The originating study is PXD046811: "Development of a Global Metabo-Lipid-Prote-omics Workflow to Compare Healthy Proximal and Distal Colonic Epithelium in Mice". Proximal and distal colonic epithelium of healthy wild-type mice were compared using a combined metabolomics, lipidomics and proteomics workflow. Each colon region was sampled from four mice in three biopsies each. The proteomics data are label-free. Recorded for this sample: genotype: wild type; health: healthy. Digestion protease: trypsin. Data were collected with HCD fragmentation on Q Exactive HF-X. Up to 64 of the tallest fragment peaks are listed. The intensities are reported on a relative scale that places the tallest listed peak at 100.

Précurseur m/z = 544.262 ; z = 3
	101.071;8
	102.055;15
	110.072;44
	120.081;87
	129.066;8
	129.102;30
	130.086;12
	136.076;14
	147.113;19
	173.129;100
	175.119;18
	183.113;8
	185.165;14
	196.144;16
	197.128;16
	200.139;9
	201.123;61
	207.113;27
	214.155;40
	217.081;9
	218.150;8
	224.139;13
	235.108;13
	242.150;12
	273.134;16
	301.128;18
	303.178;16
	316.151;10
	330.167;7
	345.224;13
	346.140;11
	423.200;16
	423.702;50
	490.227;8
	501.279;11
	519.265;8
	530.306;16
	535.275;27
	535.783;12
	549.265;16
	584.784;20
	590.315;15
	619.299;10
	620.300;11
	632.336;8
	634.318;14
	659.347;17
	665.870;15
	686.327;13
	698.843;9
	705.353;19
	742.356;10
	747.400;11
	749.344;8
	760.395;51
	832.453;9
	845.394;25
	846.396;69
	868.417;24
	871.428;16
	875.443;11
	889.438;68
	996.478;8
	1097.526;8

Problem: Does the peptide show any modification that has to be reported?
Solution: The answer is no.

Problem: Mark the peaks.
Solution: 175.119 y_1, 705.353 y_6, 868.417 y_7, 996.478 y_8, 1097.526 y_9, 549.265 y_9 2+, 584.784 y_10 2+, 634.318 y_11 2+, 698.843 y_12 2+, 742.356 y_13 2+, 235.108 b_2, 490.227 y_8-NH3 2+, 346.140 b_3-H2O, 207.113 a_2, 316.151 int(SEV), 101.071 imm(Q), 102.055 imm(E), 120.081 imm(F), 136.076 imm(Y)

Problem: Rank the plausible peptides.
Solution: FSEVATQYSEDKAR
Conf.: 0.99